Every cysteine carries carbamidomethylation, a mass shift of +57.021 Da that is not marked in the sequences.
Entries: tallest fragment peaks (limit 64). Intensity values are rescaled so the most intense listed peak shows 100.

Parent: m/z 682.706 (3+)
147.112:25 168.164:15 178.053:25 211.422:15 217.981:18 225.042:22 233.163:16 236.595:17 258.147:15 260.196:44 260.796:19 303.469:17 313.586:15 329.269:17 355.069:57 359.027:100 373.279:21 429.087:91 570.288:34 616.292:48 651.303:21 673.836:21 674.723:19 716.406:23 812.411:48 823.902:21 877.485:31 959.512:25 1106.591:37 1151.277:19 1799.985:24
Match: KGEVSDPVKTQFGYHIIK, 90%
PTMs: none | Theoretical neutral mass: 2045.0946 Da | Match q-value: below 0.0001 | Protein's organism: Bacillus atrophaeus | Measured neutral mass: 2045.096 Da
Peak annotations: 147.112 is y1+ | 260.196 is y2+ | 373.279 is y3+ | 616.292 is b6+ | 812.411 is b8+ | 877.485 is y7+ | 959.512 is y17++ | 1106.591 is y9+

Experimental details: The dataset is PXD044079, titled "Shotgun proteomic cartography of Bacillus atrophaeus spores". The sample analysed here came from Bacillus atrophaeus ATCC 9372. Proteins were digested with trypsin. The data come from Q Exactive HF.